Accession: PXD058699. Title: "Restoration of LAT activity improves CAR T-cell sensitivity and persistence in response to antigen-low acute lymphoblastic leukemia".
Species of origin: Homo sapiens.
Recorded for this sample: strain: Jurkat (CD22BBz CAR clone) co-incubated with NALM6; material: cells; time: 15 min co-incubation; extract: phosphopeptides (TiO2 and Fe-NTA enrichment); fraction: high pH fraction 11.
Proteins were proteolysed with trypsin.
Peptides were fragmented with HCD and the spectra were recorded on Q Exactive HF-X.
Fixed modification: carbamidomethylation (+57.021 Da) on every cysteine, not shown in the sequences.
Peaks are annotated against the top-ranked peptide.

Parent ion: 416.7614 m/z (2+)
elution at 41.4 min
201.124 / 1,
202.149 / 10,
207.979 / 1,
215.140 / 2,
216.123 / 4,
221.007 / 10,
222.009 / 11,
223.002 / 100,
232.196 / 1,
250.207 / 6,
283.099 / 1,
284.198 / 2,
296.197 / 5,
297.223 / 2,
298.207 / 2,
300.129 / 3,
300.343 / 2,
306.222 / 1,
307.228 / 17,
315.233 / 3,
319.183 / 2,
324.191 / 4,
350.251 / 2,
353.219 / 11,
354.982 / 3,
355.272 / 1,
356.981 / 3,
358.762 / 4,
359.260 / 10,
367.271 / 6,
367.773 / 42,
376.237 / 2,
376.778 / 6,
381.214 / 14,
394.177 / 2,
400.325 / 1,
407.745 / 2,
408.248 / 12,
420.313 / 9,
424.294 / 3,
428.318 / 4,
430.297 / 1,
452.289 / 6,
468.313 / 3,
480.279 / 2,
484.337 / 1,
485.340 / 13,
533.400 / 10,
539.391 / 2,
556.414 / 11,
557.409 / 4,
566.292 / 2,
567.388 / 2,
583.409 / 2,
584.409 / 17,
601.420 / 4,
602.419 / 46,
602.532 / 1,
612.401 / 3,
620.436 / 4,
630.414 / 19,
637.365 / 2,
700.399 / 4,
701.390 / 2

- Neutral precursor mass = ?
  Take the m/z, subtract 1.00728, multiply what remains by 2, and you get 831.508 Da.

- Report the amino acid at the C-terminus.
  Lysine, i.e. K.

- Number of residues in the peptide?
  Its length is 7 residues.

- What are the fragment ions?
  y2 +VK(+4.03) 250.207, y3 +G 307.228, y4 +L 420.313, y5 +L 533.400, y6 +S(+79.97) 700.399, b2 +K(+4.03)S(+79.97) 300.129, y2-H2O 232.196, y6-H3PO4 602.419, b2-H3PO4 202.149, b2-NH3 283.099, b3-H3PO4 315.233, b4-H3PO4 428.318, b5-H3PO4 485.340, b5-NH3 566.292, b6-H3PO4 584.409, prec-H3PO4++ 367.773, prec-NH3++ 408.248, int LLG 284.198, int S(+79.97)LL 394.177

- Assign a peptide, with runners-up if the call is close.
  1. K(+4.03)S(+79.97)LLGVK(+4.03) [secure]

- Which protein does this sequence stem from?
  RNA-binding protein with serine-rich domain 1 (RNPS1, Q15287), residues 9 to 15.

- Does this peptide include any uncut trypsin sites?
  Missed sites: 0.